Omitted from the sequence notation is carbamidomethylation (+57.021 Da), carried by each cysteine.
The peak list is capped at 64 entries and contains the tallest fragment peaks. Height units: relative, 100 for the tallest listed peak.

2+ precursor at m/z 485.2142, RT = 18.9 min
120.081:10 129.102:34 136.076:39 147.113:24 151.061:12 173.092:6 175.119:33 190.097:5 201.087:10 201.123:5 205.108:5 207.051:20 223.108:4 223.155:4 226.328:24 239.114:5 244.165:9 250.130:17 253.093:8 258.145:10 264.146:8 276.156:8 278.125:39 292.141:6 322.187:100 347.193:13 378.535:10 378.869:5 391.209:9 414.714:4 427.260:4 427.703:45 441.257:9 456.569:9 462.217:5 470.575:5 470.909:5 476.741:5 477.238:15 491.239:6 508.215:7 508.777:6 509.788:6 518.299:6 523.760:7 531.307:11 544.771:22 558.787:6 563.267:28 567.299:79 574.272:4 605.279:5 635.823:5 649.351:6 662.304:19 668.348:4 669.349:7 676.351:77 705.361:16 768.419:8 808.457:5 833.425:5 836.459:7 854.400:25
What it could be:
1. GSYGNGGAMR: 0.90
Mods: none; Explained intensity: 11%; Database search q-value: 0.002; Protein: ADP-ribosylhydrolase ARH3 (Adprs, F7FP45); Order not fixed by the main ion series: G1-Y3, G6-M9
Matched peaks:
  136.08 immonium Y
  175.12 y1
  491.24 y5
  605.28 y6
  662.30 y7

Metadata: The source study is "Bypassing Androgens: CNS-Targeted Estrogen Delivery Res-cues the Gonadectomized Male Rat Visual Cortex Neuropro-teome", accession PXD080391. The sample derives from Rattus norvegicus. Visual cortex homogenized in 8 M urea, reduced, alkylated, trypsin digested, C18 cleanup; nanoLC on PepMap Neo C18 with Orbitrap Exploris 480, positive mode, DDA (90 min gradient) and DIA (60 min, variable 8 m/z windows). Sample details: strain: Brown Norway; material: visual cortex. The protein sample was treated with trypsin for digestion. Instrument: Orbitrap Exploris 480.